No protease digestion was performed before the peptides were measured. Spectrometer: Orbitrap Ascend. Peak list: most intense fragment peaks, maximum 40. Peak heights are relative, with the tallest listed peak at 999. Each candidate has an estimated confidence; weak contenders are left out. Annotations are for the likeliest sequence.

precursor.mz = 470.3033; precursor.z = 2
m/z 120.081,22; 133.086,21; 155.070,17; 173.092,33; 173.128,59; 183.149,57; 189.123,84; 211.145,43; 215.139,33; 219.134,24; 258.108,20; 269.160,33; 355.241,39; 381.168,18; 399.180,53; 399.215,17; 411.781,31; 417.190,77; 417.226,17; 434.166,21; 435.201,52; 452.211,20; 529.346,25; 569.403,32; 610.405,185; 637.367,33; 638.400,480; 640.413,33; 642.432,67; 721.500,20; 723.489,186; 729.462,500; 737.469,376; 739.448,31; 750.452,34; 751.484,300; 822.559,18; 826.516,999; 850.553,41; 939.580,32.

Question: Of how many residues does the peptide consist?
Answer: 9 residues in total.

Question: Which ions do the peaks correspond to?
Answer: 189.123 (y2), 529.346 (y5), 642.432 (y6), 729.462 (y7), 826.516 (y8), 211.145 (b2), 638.400 (b6), 751.484 (b7), 850.553 (b8), 183.149 (a2), 610.405 (a6), 723.489 (a7), 822.559 (a8)

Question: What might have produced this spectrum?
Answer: LPSLRAIVA, probability 99%

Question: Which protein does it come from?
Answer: Protein flightless-1 homolog (FLII, Q13045), residues 78 to 86.

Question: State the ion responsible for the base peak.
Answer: What appears at m/z 826.516 is y8, namely the last 8 residues (PSLRAIVA), charge 1+.

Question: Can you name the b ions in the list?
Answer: b2, b6, b7 and b8.

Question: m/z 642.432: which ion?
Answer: m/z 642.432 = y6; the last 6 residues (LRAIVA), charge 1+.